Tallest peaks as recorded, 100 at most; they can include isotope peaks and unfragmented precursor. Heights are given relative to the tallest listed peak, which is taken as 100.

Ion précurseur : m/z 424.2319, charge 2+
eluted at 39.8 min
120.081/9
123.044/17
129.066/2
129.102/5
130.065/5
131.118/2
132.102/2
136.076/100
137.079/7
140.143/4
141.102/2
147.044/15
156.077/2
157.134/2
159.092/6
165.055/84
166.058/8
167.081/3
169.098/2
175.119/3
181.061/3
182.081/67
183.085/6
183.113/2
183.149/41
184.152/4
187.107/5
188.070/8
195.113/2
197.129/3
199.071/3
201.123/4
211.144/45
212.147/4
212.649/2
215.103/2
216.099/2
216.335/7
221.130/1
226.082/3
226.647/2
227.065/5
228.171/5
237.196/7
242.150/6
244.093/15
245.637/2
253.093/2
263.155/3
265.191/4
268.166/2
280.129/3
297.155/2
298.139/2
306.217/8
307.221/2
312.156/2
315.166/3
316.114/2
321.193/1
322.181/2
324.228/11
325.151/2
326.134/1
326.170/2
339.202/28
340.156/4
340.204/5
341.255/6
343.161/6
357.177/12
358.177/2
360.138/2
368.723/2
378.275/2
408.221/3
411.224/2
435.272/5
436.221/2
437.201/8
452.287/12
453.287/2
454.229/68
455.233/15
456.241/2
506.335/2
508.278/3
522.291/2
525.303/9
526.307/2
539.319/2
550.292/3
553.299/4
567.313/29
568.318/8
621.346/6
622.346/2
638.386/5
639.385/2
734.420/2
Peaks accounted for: 182.08 (y1 +Y), 211.14 (b2 +LP), 324.23 (b3 +L), 452.29 (b4 +Q), 567.31 (b5 +D), 306.22 (b3-H2O), 550.29 (b5-NH3), 183.15 (a2), 539.32 (a5), 339.20 (PLQ internal), 343.16 (QDV internal), 357.18 (LQD internal), 454.23 (PLQD internal), 553.30 (PLQDV internal), 136.08 (Imm-Y), 137.08 (Imm-Y+i), 183.09 (y1+i), 184.15 (a2+i), 212.15 (b2+i), 307.22 (b3-H2O+i), 340.20 (PLQ internal+i), 358.18 (LQD internal+i), 453.29 (b4+i), 455.23 (PLQD internal+i), 568.32 (b5+i)
Assignment: LPLQDVY - 90%
Modified residues: none; Theoretical neutral mass: 846.4487 Da; Precursor mass error: +0.6 ppm; Matched intensity: 57%; Cleavages seen: 5 of 6; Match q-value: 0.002; Cleavage: one end was not made by the enzyme; Order not fixed by the main ion series: L1-P2

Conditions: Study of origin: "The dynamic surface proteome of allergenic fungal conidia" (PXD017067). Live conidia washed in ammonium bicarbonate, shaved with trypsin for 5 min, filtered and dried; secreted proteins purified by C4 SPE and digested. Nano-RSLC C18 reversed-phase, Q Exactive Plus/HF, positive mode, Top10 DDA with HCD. Sample conditions: organism: Alternaria alternata; material: resting conidia. Proteolysis was carried out with trypsin.